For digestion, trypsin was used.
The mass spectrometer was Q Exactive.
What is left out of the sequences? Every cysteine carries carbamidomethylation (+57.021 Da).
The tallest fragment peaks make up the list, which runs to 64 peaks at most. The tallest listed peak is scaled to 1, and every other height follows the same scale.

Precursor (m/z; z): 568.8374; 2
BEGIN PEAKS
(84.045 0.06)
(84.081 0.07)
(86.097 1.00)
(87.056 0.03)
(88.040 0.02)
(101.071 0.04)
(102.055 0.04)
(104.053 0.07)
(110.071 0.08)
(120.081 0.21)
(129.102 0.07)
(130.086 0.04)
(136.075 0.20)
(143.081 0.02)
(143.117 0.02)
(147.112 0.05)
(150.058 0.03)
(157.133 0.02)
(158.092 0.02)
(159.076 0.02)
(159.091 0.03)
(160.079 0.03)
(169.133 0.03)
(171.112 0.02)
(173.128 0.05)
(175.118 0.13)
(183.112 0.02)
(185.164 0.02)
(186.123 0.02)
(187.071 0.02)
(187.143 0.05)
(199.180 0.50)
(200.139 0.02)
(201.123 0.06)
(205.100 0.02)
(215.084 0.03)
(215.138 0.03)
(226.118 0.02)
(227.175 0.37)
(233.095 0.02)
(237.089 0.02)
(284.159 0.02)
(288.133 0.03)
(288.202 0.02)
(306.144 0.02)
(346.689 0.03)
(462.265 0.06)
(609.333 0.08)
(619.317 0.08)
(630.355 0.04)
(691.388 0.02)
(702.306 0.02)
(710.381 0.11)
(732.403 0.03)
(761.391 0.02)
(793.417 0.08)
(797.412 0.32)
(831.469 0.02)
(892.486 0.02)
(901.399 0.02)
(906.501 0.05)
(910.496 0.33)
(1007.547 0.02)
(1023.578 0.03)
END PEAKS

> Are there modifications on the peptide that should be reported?
Nope.

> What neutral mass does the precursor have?
Evaluating 2 × (m/z − 1.00728) gives 1135.660 Da.

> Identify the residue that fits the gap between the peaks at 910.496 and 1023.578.
gap=113.082; residue=leucine or isoleucine (L/I); residue mass=113.084

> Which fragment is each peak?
{"86.097": "imm(L/I)", "120.081": "imm(F)", "158.092": "y1-NH3", "173.128": "int(LS-CO)", "175.118": "y1", "183.112": "int(LS-H2O)", "199.180": "a2", "201.123": "int(LS)", "227.175": "b2", "288.202": "y2", "346.689": "y6-H2O²⁺", "462.265": "y4", "609.333": "y5", "710.381": "y6", "797.412": "y7", "892.486": "y8-H2O", "910.496": "y8", "1023.578": "y9"}

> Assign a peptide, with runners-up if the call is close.
LLLSTFSSLR
Reliability: 0.99

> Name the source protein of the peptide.
POF1B helix-loop-helix domain-containing protein (pof1b, A0A671VND1), residues 83 to 92.

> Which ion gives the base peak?
Assignment for m/z 86.097: imm(L/I), i.e. the immonium ion of leucine or isoleucine.

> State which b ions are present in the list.
b2.